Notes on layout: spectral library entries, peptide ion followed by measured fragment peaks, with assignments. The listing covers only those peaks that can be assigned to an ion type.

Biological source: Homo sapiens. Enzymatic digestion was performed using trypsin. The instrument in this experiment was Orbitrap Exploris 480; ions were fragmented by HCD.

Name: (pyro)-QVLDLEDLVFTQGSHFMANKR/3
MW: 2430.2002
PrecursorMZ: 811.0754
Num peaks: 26
120.08 84 imm. F
175.12 48 y1
183.11 25 a2
324.19 48 b3
358.16 45 int(DLE)
439.22 100 b4
619.34 25 y5
638.81 33 y11 2+
639.32 37 y11 2+ isotope
712.35 93 y12 2+
761.88 57 y13 2+
766.41 25 y6
818.42 31 y14 2+
875.94 48 y15 2+
876.43 63 y15 2+ isotope
892.41 20 b8-NH3
903.46 26 y7
931.45 26 y16-H2O 2+
940.46 53 y16 2+
990.49 20 y8
991.51 31 b9-NH3
1047.51 71 y9
1054.52 32 y18 2+
1276.62 54 y11
1384.72 23 b12
1423.69 45 y12
Estimated confidence: 99%

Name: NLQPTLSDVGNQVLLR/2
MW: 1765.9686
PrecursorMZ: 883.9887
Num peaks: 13
175.12 26 y1
200.14 31 a2
228.13 23 b2
339.17 8 b3-NH3
356.19 27 b3
761.42 17 y14-H2O 2+
799.48 19 y7
898.55 17 y8
1013.57 10 y9
1100.61 34 y10
1213.68 12 y11
1314.73 9 y12
1411.79 100 y13
Estimated confidence: 99%

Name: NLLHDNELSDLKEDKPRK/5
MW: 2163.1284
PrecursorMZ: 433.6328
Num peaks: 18
129.10 100 y1-H2O
130.09 15 y1-NH3
147.11 22 y1
200.14 22 a2
264.68 10 y4 2+
322.20 9 y5 2+
338.54 23 y8 3+
377.71 9 y6-H2O 2+
400.27 21 y3
405.89 26 y10 3+
450.77 20 y7 2+
507.31 22 y8 2+
528.36 14 y4
564.82 16 y9 2+
599.83 8 y10-NH3 2+
608.34 50 y10 2+
643.39 8 y5
772.43 25 y6
Estimated confidence: 99%

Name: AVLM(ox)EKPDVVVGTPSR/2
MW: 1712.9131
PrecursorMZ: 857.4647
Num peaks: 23
143.12 7 a2
171.11 9 b2
175.12 4 y1
240.13 8 int(EK-H2O)
258.14 3 int(EK)
261.13 7 int(LM(ox))
277.09 5 int(M(ox)E)
284.20 14 b3
359.20 8 y3
390.17 9 int(LM(ox)E)
405.18 5 int(M(ox)EK)
431.23 7 b4
517.27 6 y5
616.35 6 y6
715.87 10 y13 2+
740.41 9 y14-CH4SO 2+
772.41 8 y14 2+
814.48 11 y8
825.46 35 prec-CH4SO 2+
929.50 4 y9
1026.55 100 y10
1154.65 10 y11
1283.70 13 y12
Estimated confidence: 99%

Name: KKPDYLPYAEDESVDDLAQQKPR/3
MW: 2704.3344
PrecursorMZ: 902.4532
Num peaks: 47
129.10 100 b2 2+
136.08 17 imm. Y
175.12 17 y1
213.09 27 int(PD)
233.13 10 int(PY-CO)
239.19 5 b2-H2O
240.17 10 b2-NH3
257.20 37 b2
261.12 12 int(PY)
272.17 61 y2
332.11 5 int(DES)
332.16 13 int(PYA)
364.21 6 y6 2+
376.15 85 int(PDY)
400.27 22 y3
420.76 9 y7 2+
478.27 8 y8 2+
489.23 30 int(PDYL)
528.33 18 y4
535.78 6 y9 2+
576.23 17 int(PYAED)
628.83 8 y11 2+
656.38 25 y5
660.82 9 b11 2+
705.27 8 int(PYAEDE)
710.39 9 y6-NH3
727.42 46 y6
745.43 33 b6
840.51 24 y7
932.44 12 y16 2+
955.52 28 y8
972.46 13 y17-NH3 2+
980.96 90 y17 2+
1037.51 15 y18 2+
1053.55 8 y9-NH3
1070.56 74 y9
1119.06 6 y19 2+
1169.63 21 y10
1176.56 7 y20 2+
1216.57 11 y21-NH3 2+
1225.09 57 y21 2+
1256.66 30 y11
1385.70 15 y12
1500.73 15 y13
1629.76 13 y14
1700.82 7 y15
1960.92 32 y17
Estimated confidence: 99%